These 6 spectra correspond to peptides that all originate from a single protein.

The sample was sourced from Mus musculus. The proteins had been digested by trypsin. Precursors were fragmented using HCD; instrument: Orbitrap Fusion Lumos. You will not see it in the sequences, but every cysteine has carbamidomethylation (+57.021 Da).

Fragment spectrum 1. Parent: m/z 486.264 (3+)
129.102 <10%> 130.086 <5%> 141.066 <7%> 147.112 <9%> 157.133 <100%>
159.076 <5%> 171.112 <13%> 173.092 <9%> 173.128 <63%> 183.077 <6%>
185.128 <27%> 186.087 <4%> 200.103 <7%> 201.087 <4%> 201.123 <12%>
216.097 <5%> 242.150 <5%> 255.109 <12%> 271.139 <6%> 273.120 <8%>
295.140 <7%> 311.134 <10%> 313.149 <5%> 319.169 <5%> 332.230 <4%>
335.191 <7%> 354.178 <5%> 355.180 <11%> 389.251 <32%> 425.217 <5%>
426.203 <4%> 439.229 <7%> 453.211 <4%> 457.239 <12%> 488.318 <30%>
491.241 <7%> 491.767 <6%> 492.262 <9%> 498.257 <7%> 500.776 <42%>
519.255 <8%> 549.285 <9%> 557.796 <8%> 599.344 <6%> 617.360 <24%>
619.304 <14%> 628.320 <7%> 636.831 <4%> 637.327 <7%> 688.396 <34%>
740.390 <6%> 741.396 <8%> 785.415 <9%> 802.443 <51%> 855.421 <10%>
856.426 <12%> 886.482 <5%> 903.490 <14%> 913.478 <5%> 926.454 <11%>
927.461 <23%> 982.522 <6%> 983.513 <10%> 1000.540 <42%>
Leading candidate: ALGTNPTNAEVK(gg)K
Reliability: 99%
Annotation: a2 157.133, y6 802.443, y8 1000.540, y8^2+ 500.776, y5 688.396, y2 389.251, y3 488.318, b2 185.128, y4 617.360, y7 903.490, int. LG 171.112, int. GTN-18 255.109, b5 457.239, y8-17 983.513, y1-18 129.102, y6-17 785.415, int. AE-28 173.092, y1 147.112, y9-17^2+ 549.285, y8-17^2+ 492.262, int. GTN 273.120, y9^2+ 557.796, int. GT-18 141.066, int. TNP-18 295.140, y11-17^2+ 628.320, b5-18 439.229, b7-18 637.327, y8-18^2+ 491.767, y8-18 982.522, y4-18 599.344, int. AE-18 183.077, y1-17 130.086, int. GT 159.076, int. TNP 313.149, b3 242.150, int. TN 216.097, y11^2+ 636.831, int. AE 201.087, int. NA 186.087

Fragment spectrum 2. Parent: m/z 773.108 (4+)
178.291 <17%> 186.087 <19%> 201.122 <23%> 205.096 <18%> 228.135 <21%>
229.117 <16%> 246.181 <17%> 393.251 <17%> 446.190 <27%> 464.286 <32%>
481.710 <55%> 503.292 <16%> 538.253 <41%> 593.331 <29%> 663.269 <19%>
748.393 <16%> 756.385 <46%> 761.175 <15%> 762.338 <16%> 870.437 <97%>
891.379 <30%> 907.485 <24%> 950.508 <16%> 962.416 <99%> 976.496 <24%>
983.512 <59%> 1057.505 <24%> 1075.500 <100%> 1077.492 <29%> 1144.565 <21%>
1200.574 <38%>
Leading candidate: M(ox)KEEEVEALLAGQEDSNGCINYEAFVK
Reliability: 99%
Annotation: b9 1075.500, b8 962.416, y7 870.437, y8 983.512, b8^2+ 481.710, y6 756.385, b9^2+ 538.253, y10 1200.574, y4 464.286, b7 891.379, y5 593.331, b7^2+ 446.190, int. EV-28 201.122, int. IN 228.135, int. GQ 186.087, b5 663.269, y2 246.181, y3 393.251, b6 762.338, int. EV 229.117

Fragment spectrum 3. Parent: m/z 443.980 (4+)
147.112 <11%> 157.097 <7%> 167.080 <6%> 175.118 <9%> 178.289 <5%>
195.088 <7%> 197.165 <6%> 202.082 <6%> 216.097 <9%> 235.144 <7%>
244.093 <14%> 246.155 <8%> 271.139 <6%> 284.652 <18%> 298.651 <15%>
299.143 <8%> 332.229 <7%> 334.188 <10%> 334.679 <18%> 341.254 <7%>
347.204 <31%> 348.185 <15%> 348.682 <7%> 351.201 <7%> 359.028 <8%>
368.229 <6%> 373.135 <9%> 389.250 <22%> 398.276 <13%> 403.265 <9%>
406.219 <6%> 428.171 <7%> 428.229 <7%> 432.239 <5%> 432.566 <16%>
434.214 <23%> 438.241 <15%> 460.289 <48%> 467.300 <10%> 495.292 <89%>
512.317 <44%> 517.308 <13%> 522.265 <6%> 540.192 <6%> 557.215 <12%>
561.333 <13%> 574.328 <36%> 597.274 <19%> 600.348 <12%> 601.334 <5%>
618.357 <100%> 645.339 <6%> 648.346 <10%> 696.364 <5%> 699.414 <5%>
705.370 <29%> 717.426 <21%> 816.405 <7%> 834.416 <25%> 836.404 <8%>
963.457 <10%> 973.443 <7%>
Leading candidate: KVLGNPSNEEMNAK(gg)K
Reliability: 98%
Annotation: b5-17 495.292, y3 460.289, b5 512.317, y4 574.328, y5 705.370, y6 834.416, y2 389.250, b4 398.276, y1 147.112, y7 963.457, int. NEE 373.135, b3 341.254, y6-18 816.405

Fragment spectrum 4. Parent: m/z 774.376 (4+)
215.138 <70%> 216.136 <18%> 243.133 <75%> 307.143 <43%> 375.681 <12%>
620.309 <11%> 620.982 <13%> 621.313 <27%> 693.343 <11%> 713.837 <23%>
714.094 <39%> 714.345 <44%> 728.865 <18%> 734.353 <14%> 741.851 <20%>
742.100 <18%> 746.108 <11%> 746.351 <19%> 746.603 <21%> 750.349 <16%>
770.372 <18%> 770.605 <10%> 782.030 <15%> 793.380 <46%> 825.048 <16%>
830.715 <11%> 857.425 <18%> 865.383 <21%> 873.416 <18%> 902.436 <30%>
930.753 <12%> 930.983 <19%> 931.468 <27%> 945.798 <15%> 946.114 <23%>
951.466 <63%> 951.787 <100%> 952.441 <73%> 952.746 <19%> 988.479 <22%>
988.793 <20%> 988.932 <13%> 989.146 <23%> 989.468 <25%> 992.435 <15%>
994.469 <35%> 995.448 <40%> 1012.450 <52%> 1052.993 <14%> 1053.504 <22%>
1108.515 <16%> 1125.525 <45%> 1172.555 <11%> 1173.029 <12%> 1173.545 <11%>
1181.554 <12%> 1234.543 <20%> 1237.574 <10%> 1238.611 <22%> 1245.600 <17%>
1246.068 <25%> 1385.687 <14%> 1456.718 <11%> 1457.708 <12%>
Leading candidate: IEFSKEQQEDFKEAFLLFDRTGECK
Reliability: 99%
Annotation: b2 243.133, a2 215.138, y23^3+ 951.466, y8 1012.450, y13^2+ 793.380, y9 1125.525, y2 307.143, y24^3+ 994.469, y22^3+ 902.436, y15^3+ M+1 621.313, y10 1238.611, y16^2+ 988.479, y7 865.383, b10 1234.543, b12-18^2+ 746.351, y15^2+ 930.983, y14^2+ 857.425, y21^3+ 873.416, y12^2+ 728.865, int. SK 216.136, y20^2+ 1245.600, y6 750.349, y9-17 1108.515, y17^2+ 1052.993, y11 1385.687, y15^3+ 620.982, y6^2+ 375.681, y12 1456.718, y20^3+ 830.715, y11^2+ 693.343, y24^4+ 746.108, y19-17^2+ 1172.555

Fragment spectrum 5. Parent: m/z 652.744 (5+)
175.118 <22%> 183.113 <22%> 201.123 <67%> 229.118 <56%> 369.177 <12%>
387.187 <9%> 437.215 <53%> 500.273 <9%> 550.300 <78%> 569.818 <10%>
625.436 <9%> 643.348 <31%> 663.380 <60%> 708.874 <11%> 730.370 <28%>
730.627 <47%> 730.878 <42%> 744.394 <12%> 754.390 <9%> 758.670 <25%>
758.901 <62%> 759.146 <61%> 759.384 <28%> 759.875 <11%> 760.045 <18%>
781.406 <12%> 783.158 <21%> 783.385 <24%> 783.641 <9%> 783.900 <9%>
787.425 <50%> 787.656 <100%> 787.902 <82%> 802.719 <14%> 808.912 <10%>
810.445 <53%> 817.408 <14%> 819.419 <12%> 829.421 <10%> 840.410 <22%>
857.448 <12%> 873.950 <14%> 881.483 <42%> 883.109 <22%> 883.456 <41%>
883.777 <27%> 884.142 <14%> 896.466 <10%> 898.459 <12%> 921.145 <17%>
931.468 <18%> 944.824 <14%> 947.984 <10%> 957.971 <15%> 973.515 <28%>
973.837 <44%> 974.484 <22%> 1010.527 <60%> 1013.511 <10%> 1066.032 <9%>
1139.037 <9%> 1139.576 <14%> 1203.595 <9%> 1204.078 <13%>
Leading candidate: IDLSAIKIEFSKEQQEDFKEAFLLFDR
Reliability: 99%
Annotation: y4 550.300, a2 201.123, y5 663.380, y8 1010.527, b2 229.118, y3 437.215, y6 810.445, y7 881.483, y10^2+ 643.348, y24^3+ 973.515, y21^3+ 883.109, y20^3+ 840.410, y1 175.118, y15^2+ 957.971, y19^3+ 802.719, b21^3+ 817.408, b15-17^2+ 857.448, y16-17^2+ 1013.511, y13^2+ 829.421, y9^2+ 569.818, int. DLSA 387.187, y19^2+ 1203.595, b5 500.273

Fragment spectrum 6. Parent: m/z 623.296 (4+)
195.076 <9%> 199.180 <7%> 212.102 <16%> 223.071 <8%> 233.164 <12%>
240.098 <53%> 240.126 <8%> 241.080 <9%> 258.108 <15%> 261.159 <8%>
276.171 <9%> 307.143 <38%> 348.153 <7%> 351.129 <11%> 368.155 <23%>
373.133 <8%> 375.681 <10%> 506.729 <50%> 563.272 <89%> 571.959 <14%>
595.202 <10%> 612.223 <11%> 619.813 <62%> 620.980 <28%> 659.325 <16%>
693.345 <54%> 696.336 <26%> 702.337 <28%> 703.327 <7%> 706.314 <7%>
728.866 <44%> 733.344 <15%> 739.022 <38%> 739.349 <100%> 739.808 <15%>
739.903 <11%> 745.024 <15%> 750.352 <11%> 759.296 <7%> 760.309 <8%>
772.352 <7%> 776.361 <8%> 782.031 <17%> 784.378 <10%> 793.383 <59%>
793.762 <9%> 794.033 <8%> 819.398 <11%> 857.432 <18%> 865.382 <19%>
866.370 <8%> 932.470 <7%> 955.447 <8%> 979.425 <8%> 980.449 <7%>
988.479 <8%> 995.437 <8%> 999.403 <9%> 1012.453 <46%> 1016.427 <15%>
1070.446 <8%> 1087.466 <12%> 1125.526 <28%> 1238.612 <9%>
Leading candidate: EQQEDFKEAFLLFDRTGECK
Reliability: 99%
Annotation: y9^2+ 563.272, y10^2+ 619.813, y13^2+ 793.383, y11^2+ 693.345, b2-18 240.098, y8^2+ 506.729, y8 1012.453, y12^2+ 728.866, y2 307.143, y9 1125.526, y17^3+ 702.337, y15^3+ 620.980, b3-18 368.155, y7 865.382, y14^2+ 857.432, b19^3+ 782.031, y16^3+ 659.325, b2 258.108, y18^3+ 745.024, b8-18 1016.427, y14^3+ 571.959, int. FL-28 233.164, b9-18 1087.466, b5-18 612.223, y6 750.352, y6^2+ 375.681, y13-18^2+ 784.378, b2-17 241.080, y10 1238.612, int. FK 276.171, int. QED 373.133, y16^2+ 988.479, int. FL 261.159, b6-18 759.296, int. EAF 348.153

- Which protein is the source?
  Myosin light chain 1/3, skeletal muscle isoform (Myl1, P05977).

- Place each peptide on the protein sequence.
  IDLSAIKIEFSKEQQEDFKEAFLLFDR (32-58), IEFSKEQQEDFKEAFLLFDRTGECK (39-63), EQQEDFKEAFLLFDRTGECK (44-63), ALGTNPTNAEVKK (75-87), KVLGNPSNEEMNAKK (87-101), MKEEEVEALLAGQEDSNGCINYEAFVK (157-183).

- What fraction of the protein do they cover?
  covered=86; length=188 residues; coverage=46%